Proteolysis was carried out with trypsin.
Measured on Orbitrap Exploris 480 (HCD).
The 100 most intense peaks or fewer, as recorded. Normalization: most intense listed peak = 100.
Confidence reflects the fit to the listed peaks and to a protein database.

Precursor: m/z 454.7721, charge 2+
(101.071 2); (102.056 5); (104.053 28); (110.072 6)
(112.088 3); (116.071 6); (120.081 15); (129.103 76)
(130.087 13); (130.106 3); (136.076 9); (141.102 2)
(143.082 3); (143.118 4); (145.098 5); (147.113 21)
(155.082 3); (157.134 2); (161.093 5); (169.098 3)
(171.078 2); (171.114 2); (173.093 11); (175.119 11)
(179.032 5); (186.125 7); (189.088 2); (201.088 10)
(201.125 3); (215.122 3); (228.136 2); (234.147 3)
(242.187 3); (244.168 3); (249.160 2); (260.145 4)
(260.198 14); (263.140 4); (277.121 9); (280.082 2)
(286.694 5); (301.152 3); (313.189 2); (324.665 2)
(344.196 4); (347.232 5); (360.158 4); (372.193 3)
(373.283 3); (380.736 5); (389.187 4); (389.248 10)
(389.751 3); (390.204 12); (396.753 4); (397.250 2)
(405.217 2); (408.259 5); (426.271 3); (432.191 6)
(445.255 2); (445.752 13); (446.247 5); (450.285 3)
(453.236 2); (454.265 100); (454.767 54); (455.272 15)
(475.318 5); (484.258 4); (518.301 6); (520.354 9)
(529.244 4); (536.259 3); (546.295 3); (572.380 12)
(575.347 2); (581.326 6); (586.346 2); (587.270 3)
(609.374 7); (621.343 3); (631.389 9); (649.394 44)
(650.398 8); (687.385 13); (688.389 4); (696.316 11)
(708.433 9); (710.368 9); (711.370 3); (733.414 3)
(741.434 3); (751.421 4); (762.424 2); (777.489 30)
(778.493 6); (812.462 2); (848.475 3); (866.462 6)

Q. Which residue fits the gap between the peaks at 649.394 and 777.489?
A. Gap 128.095: lysine (K), residue mass 128.095.

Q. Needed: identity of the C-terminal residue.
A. It is lysine (K).

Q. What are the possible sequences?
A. MKEFIIK
Assignment confidence: 99%

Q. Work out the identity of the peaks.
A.
147.113	y1 +K
260.198	y2 +I
373.283	y3 +I
520.354	y4 +F
649.394	y5 +E
777.489	y6 +K
389.248	y6^2+
260.145	b2 +MK
389.187	b3 +E
536.259	b4 +F
762.424	b6 +II
129.103	y1-18
130.087	y1-17
242.187	y2-18
631.389	y5-18
380.736	y6-17^2+
454.767	precursor^2+
372.193	int(EFI-18)
390.204	int(EFI)
405.217	int(KEF)
518.301	int(KEFI)
102.056	Imm-E
104.053	Imm-M
120.081	Imm-F
130.106	y1-18 isotope
389.751	y6^2+ isotope
455.272	precursor^2+ isotope
650.398	y5 isotope
778.493	y6 isotope
Probably mixed in: GKDMPFDPSKIK, 3+, precursor 454.91. Ions: b2 186.125, b3 301.152, b4 432.191, b5 529.244, y5 572.380